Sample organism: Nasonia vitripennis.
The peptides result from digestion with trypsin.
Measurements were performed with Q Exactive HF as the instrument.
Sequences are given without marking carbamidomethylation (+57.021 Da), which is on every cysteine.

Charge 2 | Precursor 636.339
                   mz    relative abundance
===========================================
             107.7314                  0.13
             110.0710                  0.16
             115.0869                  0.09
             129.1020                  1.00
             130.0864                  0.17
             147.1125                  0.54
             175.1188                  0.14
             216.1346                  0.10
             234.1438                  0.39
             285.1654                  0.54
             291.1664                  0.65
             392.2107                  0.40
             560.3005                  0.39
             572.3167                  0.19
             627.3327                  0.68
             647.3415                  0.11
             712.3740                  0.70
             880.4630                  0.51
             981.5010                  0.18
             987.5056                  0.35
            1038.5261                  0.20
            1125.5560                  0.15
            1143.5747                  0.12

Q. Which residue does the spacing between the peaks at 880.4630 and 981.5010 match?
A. Taking the difference yields 101.0380, in agreement with threonine (T), residue mass 101.0477.

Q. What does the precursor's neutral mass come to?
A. By the relation M = (m/z − 1.00728) × 2, M is 1270.663 Da.

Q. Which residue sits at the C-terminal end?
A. Lysine (K)

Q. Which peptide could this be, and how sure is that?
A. AGRPTAASPATGSK - confident, 99%

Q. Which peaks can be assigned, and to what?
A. y(1)-H2O 129.1020, y(1)-NH3 130.0864, y(1) 147.1125, y(2)-H2O 216.1346, y(2) 234.1438, b(3) 285.1654, y(3) 291.1664, y(4) 392.2107, y(6) 560.3005, y(12) 2+ 572.3167, p-H2O 2+ 627.3327, y(7) 647.3415, b(8) 712.3740, b(10) 880.4630, b(11) 981.5010, y(11) 987.5056, b(12) 1038.5261, b(13) 1125.5560

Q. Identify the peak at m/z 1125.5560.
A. m/z 1125.5560 = b(13); the first 13 residues (AGRPTAASPATGS), charge 1+.

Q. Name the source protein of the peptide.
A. 2-oxoglutarate dehydrogenase complex component E1 (A0A7M7QH31), residues 1058 to 1071; number of other genes with the same peptide: 6.